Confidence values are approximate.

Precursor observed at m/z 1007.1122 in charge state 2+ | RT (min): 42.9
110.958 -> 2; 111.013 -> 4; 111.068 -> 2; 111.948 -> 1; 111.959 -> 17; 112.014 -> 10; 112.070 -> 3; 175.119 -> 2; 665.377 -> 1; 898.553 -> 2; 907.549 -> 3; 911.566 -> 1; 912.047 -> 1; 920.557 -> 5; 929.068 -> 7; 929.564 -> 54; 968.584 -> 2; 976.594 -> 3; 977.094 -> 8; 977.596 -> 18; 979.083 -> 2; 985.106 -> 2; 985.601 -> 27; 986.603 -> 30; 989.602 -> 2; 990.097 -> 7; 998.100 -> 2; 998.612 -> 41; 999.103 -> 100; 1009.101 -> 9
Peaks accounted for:
y_1 +R: 175.12
b_10-H2O: 968.58
precursor-H2O^2: 998.10
precursor-NH3^2: 998.61
Top candidate: GKVKVGVNGFGRIGRLVTR, probability 60%
Precursor neutral mass: 2012.210 Da

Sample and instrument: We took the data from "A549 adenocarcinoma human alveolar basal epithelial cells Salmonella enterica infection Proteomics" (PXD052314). Organisms in this study: Escherichia coli and Homo sapiens. Experimental condition: strain: A549; material: cells. Sample preparation did not include digestion with a protease. Fragment spectra were generated by HCD and measured on Orbitrap Exploris 480.